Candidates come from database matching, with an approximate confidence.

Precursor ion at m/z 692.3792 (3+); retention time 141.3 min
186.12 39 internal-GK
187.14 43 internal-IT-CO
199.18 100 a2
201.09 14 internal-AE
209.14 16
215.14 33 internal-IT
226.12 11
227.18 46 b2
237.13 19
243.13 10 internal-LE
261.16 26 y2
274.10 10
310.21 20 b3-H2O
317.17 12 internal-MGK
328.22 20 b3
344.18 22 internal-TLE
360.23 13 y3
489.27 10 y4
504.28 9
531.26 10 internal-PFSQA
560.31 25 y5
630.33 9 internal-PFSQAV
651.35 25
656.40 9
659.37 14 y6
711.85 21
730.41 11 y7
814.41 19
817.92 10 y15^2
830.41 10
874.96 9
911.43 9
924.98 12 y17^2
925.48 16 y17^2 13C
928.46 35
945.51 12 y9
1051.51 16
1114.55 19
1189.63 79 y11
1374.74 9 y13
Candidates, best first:
- IITLEMGKPFSQAVAEVNK | 99%
Modifications: none; Theoretical neutral mass: 2074.1133 Da; Share of listed intensity explained: 72%; Bonds covered: 12 of 18; Taxon: Chlorobaculum tepidum

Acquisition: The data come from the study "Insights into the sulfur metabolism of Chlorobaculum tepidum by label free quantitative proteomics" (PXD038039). The sample is from Chlorobaculum tepidum TLS. Recorded for this sample: material: whole cell lysate; time: 40 hours post incubation. The proteins underwent trypsin digestion. Note that fragmentation was by HCD.